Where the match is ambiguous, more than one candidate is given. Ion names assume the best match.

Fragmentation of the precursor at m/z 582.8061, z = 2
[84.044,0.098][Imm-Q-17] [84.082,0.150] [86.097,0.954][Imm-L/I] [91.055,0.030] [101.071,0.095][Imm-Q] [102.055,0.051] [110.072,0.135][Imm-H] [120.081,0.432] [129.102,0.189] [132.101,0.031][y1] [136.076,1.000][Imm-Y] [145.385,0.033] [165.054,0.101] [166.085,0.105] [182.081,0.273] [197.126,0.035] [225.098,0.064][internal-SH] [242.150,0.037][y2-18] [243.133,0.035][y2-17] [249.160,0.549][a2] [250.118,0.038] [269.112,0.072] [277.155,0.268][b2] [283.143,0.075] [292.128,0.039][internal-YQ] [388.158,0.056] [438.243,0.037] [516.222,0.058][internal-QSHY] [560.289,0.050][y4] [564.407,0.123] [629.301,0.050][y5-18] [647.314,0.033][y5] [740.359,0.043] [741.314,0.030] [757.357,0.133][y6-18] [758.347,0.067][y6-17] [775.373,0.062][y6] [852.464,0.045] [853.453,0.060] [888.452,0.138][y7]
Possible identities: {"LYIQSHYQL": 0.99}
Modified residues: none | Molecular formula: C55H81N13O15 | Explained intensity: 66% | Bonds covered: 5 of 8 | Measured neutral mass: 1163.598 Da | Order taken from the database: L1-Y2, H6-Q8

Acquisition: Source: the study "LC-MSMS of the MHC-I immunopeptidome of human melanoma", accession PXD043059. The sample was sourced from Homo sapiens. Conditions of this sample: extract: MHC class I immunoprecipitated peptides. The spectra come from peptides that were not subjected to protease digestion. The peptides were measured on orbitrap.